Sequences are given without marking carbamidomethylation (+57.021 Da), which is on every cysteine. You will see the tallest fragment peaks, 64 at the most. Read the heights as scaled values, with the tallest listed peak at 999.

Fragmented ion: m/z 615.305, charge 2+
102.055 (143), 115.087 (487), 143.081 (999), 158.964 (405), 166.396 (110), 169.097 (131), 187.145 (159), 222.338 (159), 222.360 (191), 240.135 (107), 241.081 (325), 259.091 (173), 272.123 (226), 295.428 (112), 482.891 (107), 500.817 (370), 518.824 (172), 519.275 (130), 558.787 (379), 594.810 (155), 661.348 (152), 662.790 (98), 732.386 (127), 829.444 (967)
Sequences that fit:
1) AAEEPAAAAEATK 99%
Modifications: none; Molecular formula: C51H84N14O21; Bond coverage: 6 of 12; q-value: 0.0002; Order taken from the database: A9-K13
Explained peaks: immonium E = 102.055, a2 = 115.087, b2 = 143.081, internal PA = 169.097, internal PAA = 240.135, internal EE-H2O = 241.081, internal EE = 259.091, b3 = 272.123, y5 = 519.275, y7 = 661.348, y8 = 732.386, y9 = 829.444

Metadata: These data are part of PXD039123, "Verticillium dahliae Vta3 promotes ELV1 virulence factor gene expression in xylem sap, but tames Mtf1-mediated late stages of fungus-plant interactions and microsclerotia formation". Species: Verticillium dahliae JR2. Cleaved with trypsin. What were the spectra measured on? Q Exactive HF. The software merged each recognised isotope cluster into one peak at charge 1.